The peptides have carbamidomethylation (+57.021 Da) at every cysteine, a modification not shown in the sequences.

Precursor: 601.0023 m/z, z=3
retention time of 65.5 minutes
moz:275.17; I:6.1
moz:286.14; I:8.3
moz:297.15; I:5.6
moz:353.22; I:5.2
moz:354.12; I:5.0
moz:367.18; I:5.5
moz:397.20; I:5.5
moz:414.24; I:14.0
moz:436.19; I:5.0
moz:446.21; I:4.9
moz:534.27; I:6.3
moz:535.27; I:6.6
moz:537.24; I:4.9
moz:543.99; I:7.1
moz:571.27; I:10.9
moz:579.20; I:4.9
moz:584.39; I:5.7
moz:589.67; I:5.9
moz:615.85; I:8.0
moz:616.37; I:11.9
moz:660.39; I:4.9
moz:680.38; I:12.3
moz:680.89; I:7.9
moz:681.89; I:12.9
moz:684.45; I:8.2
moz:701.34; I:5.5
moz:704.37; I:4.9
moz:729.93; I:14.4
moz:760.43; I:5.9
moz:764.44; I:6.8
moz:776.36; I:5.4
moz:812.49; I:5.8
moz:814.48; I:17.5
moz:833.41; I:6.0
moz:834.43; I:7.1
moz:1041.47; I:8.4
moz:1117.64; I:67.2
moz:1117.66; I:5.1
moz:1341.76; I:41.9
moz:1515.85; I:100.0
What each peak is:
275.17 y2
812.49 y7
1117.64 y10
615.85 y11++
680.38 y12++
729.93 y13++
1515.85 y14
286.14 b3
571.27 b6
1341.76 y12-H2O
834.43 b9-H2O
534.27 int. PAHEV
Peptide matches: {"GDLGVELPAHEVPLVQK": "90%"}
PTMs: none; Molecular formula: C81H133N21O25; Calculated monoisotopic mass: 1799.9781 Da; Mass error: +3.8 ppm; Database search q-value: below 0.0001; Precursor neutral mass: 1799.985 Da; Order not shown by the fragments: G1-L3, P8-H10, E11-V15, Q16-K17

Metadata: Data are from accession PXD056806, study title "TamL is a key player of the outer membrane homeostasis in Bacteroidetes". Sampled organism(s): Flavobacterium johnsoniae. Conditions of this sample: medium: CYE medium. Proteolysis was carried out with trypsin. The mass spectrometer was timsTOF Pro.